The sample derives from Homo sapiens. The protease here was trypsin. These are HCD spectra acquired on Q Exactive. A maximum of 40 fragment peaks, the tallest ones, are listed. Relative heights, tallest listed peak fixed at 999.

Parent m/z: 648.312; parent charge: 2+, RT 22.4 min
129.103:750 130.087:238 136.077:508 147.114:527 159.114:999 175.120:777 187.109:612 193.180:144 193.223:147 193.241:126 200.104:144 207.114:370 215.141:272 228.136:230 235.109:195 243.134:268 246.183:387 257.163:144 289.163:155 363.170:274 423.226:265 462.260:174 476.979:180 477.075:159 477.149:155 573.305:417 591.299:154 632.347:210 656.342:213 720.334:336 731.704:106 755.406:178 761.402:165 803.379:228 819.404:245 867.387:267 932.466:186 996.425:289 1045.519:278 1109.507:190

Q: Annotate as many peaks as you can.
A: 147.11 -> y1 +K | 246.18 -> y2 +V | 462.26 -> y4 +TD | 591.30 -> y5 +E | 867.39 -> y7 +EM(ox) | 996.43 -> y8 +E | 1109.51 -> y9 +L | 187.11 -> b2 +SV | 129.10 -> y1-H2O | 130.09 -> y1-NH3 | 720.33 -> y6-H2O | 803.38 -> y7-CH4SO | 1045.52 -> y9-CH4SO | 159.11 -> a2

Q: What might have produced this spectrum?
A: SVLEEM(ox)ETDVK
Assignment confidence: confident

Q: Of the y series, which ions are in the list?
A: y1, y2, y4, y5, y7, y8 and y9.

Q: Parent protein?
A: Cullin-7 (CUL7, Q14999), residues 105 to 115.

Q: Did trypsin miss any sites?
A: The peptide contains none.